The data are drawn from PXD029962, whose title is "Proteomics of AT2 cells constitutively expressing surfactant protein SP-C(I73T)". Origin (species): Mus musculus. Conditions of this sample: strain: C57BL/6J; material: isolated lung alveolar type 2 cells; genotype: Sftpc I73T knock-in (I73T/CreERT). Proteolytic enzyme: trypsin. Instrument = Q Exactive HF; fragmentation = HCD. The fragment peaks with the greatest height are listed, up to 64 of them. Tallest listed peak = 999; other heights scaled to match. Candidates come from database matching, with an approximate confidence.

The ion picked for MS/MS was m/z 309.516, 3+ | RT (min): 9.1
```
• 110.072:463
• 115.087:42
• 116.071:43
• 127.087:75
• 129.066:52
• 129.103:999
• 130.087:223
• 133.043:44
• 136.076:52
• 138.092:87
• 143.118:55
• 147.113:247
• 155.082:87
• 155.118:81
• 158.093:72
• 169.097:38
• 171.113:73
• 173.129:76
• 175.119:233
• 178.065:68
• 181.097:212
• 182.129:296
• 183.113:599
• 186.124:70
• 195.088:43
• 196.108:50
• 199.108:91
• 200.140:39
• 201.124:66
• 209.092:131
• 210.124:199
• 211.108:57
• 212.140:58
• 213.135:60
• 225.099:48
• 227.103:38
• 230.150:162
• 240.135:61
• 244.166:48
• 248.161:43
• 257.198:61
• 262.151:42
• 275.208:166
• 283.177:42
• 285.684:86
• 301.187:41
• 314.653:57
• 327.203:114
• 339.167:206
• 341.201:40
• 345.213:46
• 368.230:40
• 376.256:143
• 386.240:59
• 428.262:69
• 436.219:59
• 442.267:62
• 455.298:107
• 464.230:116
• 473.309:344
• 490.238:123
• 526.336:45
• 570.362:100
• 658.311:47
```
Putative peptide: QVEPPTKK
Conf.: 99%
Modifications: none; Chemical formula: C41H71N11O13; Calculated monoisotopic mass: 925.5233 Da; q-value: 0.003; Protein match: Elongation factor 1-delta (Eef1d, P57776); Position in protein: 137-144; Neutral mass: 925.526 Da; Stretches of unproven order: Q1-E3
Fragment matches: 147.11 y1, 275.21 y2, 376.26 y3, 473.31 y4, 570.36 y5, 285.68 y5^2, 129.10 y1-H2O, 130.09 y1-NH3, 257.20 y2-H2O, 455.30 y4-H2O, 341.20 y6-H2O^2, 210.12 b2-H2O, 211.11 b2-NH3, 339.17 b3-H2O, 436.22 b4-H2O, 200.14 a2, 327.20 PTK internal